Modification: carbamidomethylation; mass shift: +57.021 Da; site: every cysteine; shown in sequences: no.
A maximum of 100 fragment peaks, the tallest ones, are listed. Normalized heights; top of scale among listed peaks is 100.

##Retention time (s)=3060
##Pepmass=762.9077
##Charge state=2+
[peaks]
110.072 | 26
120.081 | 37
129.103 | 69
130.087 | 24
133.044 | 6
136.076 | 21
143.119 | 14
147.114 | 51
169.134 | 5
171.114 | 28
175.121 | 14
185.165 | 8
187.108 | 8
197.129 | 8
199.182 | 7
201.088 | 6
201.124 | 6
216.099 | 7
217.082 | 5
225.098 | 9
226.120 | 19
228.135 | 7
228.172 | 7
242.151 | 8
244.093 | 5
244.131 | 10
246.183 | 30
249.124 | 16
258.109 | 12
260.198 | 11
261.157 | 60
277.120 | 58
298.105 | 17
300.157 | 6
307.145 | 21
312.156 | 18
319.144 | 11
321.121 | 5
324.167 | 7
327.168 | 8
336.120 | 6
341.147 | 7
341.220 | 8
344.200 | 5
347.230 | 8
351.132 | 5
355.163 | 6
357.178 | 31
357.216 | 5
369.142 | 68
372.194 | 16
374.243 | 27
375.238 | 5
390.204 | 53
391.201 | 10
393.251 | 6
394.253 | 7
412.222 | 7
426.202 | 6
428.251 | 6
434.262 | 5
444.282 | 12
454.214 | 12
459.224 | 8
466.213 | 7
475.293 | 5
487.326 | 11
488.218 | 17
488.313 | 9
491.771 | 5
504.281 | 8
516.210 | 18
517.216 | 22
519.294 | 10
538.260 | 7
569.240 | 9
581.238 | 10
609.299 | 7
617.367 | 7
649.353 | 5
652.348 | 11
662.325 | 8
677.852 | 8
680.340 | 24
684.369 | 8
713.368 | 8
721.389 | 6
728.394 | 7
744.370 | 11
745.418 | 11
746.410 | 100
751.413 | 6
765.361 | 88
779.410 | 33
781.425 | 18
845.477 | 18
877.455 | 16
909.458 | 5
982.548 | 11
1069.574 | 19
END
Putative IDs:
1) VAADVSHVPTNSTVK 0.99
Mods: none | Molecular formula: C65H109N19O23 | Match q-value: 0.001 | From protein: Malate dehydrogenase (MDH1-1, Q5AMP4) | Residues whose order the peaks leave open: T10-N11
Marked peaks:
110.072 → Imm-H
129.103 → y_1-18
130.087 → y_1-17
143.119 → a_2
147.114 → y_1
171.114 → b_2
228.172 → y_2-18
242.151 → b_3
246.183 → y_2
258.109 → int AAD
324.167 → int VSH
347.230 → y_3
357.178 → b_4
390.204 → b_8^2
412.222 → int VPTN
434.262 → y_4
491.771 → y_9^2
649.353 → y_6
652.348 → a_7
662.325 → b_7-18
677.852 → y_13^2
680.340 → b_7
713.368 → y_14^2
728.394 → y_7-18
746.410 → y_7
751.413 → a_8
779.410 → b_8
845.477 → y_8
982.548 → y_9
1069.574 → y_10

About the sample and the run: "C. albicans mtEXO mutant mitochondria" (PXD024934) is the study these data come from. This sample is of Candida albicans origin. Conditions of this sample: material: isolated mitochondria; extract: FASP trypsin digest. Peptides were generated by digestion with trypsin. These are HCD spectra acquired on LTQ Orbitrap Elite.